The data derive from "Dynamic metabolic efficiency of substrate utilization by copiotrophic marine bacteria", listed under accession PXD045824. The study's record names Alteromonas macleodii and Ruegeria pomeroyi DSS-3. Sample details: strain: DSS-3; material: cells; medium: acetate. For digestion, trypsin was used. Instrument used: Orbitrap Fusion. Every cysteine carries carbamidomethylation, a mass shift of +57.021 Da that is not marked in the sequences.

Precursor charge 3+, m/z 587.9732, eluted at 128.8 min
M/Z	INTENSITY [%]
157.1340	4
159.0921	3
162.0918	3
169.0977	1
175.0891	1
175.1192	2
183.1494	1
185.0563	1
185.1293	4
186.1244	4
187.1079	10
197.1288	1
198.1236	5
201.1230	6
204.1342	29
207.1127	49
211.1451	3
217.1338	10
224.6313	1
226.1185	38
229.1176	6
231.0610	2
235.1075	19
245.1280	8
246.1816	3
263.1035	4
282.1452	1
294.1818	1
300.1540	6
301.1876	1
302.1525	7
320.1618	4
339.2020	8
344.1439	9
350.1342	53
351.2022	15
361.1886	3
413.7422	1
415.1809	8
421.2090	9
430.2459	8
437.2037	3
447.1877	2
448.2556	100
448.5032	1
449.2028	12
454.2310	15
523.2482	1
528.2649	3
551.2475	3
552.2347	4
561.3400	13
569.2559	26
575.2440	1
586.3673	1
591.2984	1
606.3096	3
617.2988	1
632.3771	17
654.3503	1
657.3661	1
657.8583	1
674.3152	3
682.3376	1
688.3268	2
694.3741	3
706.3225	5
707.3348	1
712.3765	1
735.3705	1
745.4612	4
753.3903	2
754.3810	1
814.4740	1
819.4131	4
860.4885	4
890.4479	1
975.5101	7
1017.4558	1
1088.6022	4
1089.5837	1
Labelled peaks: 448.2556 y4, 350.1342 b3, 207.1127 a2, 226.1185 int. PQ, 204.1342 y2, 569.2559 int. PQIDD, 235.1075 b2, 632.3771 y6, 351.2022 y3, 454.2310 int. PQID, 561.3400 y5, 449.2028 b4, 217.1338 int. PF-CO, 187.1079 y2-NH3, 421.2090 a4, 344.1439 int. IDD, 415.1809 int. DDLA, 245.1280 int. PF, 339.2020 int. PQI, 430.2459 y4-H2O, 975.5101 y9, 302.1525 int. PFG, 300.1540 int. DLA, 201.1230 int. ID-CO, 229.1176 int. ID, 198.1236 int. PQ-CO, 860.4885 y8, 186.1244 y2-H2O, 1088.6022 y10, 157.1340 int. LA-CO, 745.4612 y7, 263.1035 int. FD, 185.1293 int. LA, 674.3152 b6, 211.1451 int. IP, 231.0610 int. DD, 1017.4558 b9, 224.6313 y4++, 197.1288 int. VP, 682.3376 int. PQIDDL, 183.1494 int. IP-CO
Sequence: SFDVPQIDDLAIPFGK
Match confidence: 99%
Molecular formula: C82H124N18O25
Calculated mass: 1760.8985 Da
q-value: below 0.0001
Observed mass: 1760.898 Da
Order not shown by the fragments: S1-F2, P5-Q6, G15-K16